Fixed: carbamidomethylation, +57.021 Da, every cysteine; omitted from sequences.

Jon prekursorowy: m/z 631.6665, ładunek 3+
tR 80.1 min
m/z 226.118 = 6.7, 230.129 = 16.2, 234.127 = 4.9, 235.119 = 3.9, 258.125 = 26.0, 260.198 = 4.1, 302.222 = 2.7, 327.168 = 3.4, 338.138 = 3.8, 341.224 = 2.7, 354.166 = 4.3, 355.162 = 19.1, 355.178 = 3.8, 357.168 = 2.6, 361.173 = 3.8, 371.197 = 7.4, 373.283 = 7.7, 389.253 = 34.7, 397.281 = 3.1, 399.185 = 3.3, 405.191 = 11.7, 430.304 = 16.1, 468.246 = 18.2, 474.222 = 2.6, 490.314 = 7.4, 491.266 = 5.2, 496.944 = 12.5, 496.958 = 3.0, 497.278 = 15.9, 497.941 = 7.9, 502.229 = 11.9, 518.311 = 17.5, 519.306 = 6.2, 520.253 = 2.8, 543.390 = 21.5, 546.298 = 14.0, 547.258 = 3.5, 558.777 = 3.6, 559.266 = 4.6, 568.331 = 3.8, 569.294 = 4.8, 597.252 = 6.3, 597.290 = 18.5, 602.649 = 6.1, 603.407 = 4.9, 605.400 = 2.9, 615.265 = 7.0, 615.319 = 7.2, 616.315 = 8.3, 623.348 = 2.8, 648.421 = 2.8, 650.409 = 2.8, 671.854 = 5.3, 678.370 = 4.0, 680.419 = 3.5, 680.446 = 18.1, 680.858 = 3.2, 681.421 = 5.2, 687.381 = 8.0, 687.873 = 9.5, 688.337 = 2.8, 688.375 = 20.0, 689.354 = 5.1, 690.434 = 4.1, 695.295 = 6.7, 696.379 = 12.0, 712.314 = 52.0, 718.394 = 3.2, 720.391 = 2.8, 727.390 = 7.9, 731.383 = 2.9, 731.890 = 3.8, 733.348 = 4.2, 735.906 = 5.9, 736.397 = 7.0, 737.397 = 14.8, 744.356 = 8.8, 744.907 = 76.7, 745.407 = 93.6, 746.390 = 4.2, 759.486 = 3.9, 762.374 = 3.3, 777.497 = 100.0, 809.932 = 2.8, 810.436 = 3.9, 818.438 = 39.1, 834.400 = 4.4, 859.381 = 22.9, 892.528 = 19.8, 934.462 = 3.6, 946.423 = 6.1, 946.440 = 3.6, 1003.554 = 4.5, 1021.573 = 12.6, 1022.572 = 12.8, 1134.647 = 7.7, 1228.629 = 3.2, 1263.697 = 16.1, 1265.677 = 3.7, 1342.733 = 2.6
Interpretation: not identified
Observed mass: 1891.978 Da

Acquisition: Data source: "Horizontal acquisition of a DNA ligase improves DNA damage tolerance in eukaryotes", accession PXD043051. The sample comes from Adineta vaga. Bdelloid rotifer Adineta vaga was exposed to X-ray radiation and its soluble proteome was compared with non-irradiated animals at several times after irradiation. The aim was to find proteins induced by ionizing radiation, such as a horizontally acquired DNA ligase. Recorded for this sample: material: whole animal soluble protein extract. Digestion protease: trypsin. Instrument used: timsTOF Pro.